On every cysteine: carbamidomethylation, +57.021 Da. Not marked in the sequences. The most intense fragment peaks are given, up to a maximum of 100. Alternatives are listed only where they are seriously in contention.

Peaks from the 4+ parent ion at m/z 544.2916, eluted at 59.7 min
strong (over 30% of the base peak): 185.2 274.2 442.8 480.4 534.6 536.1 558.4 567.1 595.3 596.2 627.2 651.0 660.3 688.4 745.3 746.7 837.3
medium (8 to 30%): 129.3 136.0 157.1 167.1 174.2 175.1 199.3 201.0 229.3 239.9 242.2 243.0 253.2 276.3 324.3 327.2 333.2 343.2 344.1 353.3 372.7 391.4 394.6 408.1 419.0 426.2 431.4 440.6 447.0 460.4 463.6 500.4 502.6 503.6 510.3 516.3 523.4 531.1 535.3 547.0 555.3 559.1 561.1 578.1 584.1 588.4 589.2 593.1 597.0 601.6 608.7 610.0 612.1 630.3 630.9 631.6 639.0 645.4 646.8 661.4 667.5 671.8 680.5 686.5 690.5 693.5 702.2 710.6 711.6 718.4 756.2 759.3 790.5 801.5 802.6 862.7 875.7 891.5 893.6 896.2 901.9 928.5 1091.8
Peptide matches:
#1 EMLQALIDKSQEKVTGEVR (99%)
Mods: none
Formula: C92H160N26O32S
Theoretical neutral mass: 2173.1413 Da
Precursor error: -1.8 ppm
Matched intensity: 23%
Backbone bonds with an ion: 12 of 18
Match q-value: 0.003
Measured neutral mass: 2173.137 Da
Fragment ions: y13^2 745.3, y15^2 837.3, y12^2 688.4, y6 660.3, y14^3 534.6, y2 274.2, y10^2 567.1, y5 561.1, y1-H2O 157.1, y1 175.1, y11^2 630.9, y14^2 801.5, y4 460.4, y9^2 523.4, y6 M+1 661.4

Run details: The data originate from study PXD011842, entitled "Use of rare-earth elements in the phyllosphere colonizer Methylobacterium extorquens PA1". The sample under study is from Methylorubrum extorquens PA1. Recorded for this sample: strain: PA1; material: bacterial cells. Digestion was done with trypsin. Tandem mass spectra were obtained on Orbitrap Fusion by means of HCD fragmentation. Fragment m/z values are accurate only to about 0.5.